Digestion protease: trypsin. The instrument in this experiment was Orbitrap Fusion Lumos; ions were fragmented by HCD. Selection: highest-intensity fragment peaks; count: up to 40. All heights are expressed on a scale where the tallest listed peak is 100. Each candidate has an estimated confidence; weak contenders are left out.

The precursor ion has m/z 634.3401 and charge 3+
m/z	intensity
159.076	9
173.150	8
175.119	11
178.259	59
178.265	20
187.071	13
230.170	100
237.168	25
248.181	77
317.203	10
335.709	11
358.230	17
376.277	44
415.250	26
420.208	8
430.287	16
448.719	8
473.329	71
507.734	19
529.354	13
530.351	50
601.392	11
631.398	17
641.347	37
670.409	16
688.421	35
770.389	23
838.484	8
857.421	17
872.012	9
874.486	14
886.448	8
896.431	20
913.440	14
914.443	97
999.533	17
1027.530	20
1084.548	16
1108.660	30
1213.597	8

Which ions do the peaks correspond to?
{"376.277": "y1", "473.329": "y2", "237.168": "y2^2+", "530.351": "y3", "631.398": "y4", "688.421": "y5", "874.486": "y7", "358.230": "b1", "415.250": "b2", "641.347": "b4", "770.389": "b5", "857.421": "b6", "914.443": "b7", "1027.530": "b8", "1084.548": "b9", "1213.597": "b10", "670.409": "y5-H2O", "335.709": "y5-H2O^2+", "896.431": "b7-H2O", "886.448": "a7", "999.533": "a8", "159.076": "internal GT", "187.071": "internal GE", "230.170": "tag ion"}

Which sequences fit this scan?
(+229.16)-QGPEESGLGEGTGPK(+229.16)
ID confidence: 99%
Also possible: none close

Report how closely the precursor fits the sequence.
The theoretical value, m/z 634.3387, yields a relative error of +2.2 ppm.

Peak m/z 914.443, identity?
m/z 914.443 is due to b7, that is, the first 7 residues (QGPEESG), charge 1+.